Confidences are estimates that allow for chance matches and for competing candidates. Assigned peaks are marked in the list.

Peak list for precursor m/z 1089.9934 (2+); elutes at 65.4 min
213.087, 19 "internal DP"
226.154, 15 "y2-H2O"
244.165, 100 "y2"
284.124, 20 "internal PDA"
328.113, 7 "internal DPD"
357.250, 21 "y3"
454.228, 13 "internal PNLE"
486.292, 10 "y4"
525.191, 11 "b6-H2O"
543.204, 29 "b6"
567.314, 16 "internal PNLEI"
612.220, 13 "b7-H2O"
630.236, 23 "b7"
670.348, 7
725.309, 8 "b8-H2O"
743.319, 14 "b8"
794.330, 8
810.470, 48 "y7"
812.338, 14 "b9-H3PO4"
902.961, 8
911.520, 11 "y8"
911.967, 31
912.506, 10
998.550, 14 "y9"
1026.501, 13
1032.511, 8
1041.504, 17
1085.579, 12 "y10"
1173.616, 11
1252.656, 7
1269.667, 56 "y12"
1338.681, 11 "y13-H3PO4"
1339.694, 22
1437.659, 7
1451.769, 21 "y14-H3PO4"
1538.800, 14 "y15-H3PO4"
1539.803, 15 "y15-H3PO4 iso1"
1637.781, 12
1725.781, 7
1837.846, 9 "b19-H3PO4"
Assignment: GSDPDASLS[Phospho]PSSSTPNLEIPK (firm, 99%)
Mods: phosphorylation on S9
Molecular formula: C88H144N23O39P
Calculated monoisotopic mass: 2177.9729 Da
Mass error: -0.3 ppm
Bond coverage: 11 of 20
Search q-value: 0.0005
Protein: Uncharacterized protein (SMACR_03783, A0A8S8ZGV5)
Residues: 2-22
Protein's organism: Sordaria macrospora
Residues whose order the peaks leave open: G1-A6, P10-S11, P15-L17, P20-K21

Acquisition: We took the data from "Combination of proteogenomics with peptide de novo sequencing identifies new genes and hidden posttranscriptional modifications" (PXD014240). Biological source: Sordaria macrospora. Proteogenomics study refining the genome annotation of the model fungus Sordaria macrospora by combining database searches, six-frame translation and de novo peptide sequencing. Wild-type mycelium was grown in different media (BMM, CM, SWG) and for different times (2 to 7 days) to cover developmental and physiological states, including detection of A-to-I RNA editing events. Enzyme: trypsin.